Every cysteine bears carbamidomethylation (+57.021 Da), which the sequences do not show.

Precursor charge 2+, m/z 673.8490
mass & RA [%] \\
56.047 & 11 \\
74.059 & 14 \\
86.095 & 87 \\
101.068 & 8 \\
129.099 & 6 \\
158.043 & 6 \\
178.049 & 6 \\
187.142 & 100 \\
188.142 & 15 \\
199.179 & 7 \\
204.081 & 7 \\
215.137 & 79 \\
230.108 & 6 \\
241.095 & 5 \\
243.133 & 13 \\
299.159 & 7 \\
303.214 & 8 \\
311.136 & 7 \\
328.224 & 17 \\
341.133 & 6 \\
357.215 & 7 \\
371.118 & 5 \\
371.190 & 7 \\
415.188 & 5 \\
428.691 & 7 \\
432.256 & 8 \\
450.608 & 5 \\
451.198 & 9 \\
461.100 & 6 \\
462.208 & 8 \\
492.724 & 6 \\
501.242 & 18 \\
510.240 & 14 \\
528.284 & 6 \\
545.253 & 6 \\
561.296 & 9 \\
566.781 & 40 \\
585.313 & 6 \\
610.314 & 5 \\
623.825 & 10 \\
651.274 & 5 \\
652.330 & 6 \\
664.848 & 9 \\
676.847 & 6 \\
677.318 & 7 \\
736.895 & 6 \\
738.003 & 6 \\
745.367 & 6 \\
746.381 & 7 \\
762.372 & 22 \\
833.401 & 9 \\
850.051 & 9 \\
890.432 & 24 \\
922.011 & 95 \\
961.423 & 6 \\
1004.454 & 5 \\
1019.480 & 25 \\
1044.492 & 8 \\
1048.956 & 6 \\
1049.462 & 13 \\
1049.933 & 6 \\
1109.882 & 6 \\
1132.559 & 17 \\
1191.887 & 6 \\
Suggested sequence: TLIEQSNEERK (confidence 99%)
Mods: none
Formula: C55H95N17O22
Monoisotopic mass: 1345.6838 Da
Error: -0.2 ppm
Residues whose order the peaks leave open: T1-L2, S6-N7, R10-K11
What each peak is: 74.059 -> a1, 86.095 -> imm. L/I, 187.142 -> a2, 215.137 -> b2, 243.133 -> internal IE, 303.214 -> y2, 328.224 -> b3, 371.190 -> internal IEQ, 432.256 -> y3, 501.242 -> y8-H2O^2, 510.240 -> y8^2, 561.296 -> y4, 566.781 -> y9^2, 585.313 -> b5, 664.848 -> p-H2O^2, 762.372 -> y6, 890.432 -> y7, 1019.480 -> y8, 1044.492 -> b9, 1132.559 -> y9

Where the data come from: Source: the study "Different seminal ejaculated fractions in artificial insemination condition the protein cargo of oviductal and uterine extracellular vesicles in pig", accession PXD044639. Sampled organism(s): Sus scrofa domesticus. Sample details: strain: Large White x Landrace crossbred sows; time: day 6 after onset of estrus or insemination; method: Agilent 6550 Q-TOF, reversed-phase C18, positive ESI, auto MS/MS. Digestion was done with trypsin. Spectra were acquired by CID fragmentation.